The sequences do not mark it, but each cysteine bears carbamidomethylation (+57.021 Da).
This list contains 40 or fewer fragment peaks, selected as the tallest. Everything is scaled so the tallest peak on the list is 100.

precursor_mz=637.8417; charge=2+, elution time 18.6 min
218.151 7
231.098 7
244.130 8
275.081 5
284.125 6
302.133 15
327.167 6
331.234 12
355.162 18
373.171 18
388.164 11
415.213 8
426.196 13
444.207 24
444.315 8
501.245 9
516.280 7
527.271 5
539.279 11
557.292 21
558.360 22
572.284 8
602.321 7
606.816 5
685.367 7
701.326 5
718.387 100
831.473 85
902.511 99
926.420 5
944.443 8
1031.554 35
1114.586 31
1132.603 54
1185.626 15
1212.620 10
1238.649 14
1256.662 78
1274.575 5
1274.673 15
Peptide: AATEALCNLLAK [0.99]
PTMs: only the fixed ones
Molecular formula: C54H95N15O18S
Calculated monoisotopic mass: 1273.6700 Da
Precursor mass error: -0.9 ppm
Intensity explained: 81%
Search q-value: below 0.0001
From protein: YlbF family regulator (Amuc_1588, B2ULM1)
Position in protein: 12-23
Protein's organism: Akkermansia muciniphila
Measured neutral mass: 1273.669 Da
Annotation:
218.151 7 y2
231.098 7 internal TE
244.130 8 b3
275.081 5 internal CN
284.125 6 internal ATE-H2O
302.133 15 internal ATE
327.167 6 none
331.234 12 y3
355.162 18 b4-H2O
373.171 18 b4
388.164 11 internal LCN
415.213 8 none
426.196 13 b5-H2O
444.207 24 b5
444.315 8 y4
501.245 9 internal LCNL
516.280 7 y9++
527.271 5 none
539.279 11 b6-H2O
557.292 21 b6
558.360 22 y5
572.284 8 none
602.321 7 y11++
606.816 5 none
685.367 7 none
701.326 5 none
718.387 100 y6
831.473 85 y7
902.511 99 y8
926.420 5 none
944.443 8 b9
1031.554 35 y9
1114.586 31 y10-H2O
1132.603 54 y10
1185.626 15 y11-H2O
1212.620 10 none
1238.649 14 none
1256.662 78 none
1274.575 5 none
1274.673 15 precursor

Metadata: Origin (species): Akkermansia muciniphila ATCC BAA-835. Experimental condition: strain: ATCC BAA-835; treatment: monoculture; medium: BHI base medium; material: cell pellet; time: 24 h. Digested with trypsin. Instrument for these spectra: timsTOF Pro.